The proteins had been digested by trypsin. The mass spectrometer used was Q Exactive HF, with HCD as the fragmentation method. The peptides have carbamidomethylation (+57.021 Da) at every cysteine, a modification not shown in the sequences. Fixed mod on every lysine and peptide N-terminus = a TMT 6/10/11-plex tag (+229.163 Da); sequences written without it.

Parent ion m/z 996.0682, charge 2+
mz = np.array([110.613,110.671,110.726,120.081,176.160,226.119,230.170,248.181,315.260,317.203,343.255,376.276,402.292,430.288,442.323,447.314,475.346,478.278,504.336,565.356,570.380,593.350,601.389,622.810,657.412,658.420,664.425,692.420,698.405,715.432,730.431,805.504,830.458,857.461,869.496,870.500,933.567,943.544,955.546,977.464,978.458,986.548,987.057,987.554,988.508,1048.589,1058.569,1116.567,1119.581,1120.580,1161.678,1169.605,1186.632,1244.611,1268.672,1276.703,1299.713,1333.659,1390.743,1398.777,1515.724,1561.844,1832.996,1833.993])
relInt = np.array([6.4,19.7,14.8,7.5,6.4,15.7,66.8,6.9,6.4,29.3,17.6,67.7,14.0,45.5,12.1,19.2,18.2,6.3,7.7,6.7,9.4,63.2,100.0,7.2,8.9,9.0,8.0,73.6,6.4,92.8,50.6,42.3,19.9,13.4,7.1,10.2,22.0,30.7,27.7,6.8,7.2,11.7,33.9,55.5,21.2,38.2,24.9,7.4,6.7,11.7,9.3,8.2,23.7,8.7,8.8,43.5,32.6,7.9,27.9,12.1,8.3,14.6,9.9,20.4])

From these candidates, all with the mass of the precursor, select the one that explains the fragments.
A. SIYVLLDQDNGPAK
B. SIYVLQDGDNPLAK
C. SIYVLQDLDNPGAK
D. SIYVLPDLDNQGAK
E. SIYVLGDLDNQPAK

Choice C, SIYVLQDLDNPGAK.

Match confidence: 99%
Peak labels: {"376.276": "y(1)", "447.314": "y(2)", "504.336": "y(3)", "601.389": "y(4)", "715.432": "y(5)", "830.458": "y(6)", "943.544": "y(7)", "1058.569": "y(8)", "1186.632": "y(9)", "1299.713": "y(10)", "1398.777": "y(11)", "1561.844": "y(12)", "317.203": "b(1)", "430.288": "b(2)", "593.350": "b(3)", "692.420": "b(4)", "805.504": "b(5)", "933.567": "b(6)", "1048.589": "b(7)", "1161.678": "b(8)", "1276.703": "b(9)", "1390.743": "b(10)", "698.405": "y(5)-17", "1169.605": "y(9)-17", "402.292": "a(2)", "565.356": "a(3)", "664.425": "a(4)", "987.057": "precursor-18(2+)", "987.554": "precursor-17(2+)", "226.119": "int. PGA", "230.170": "whole tag"}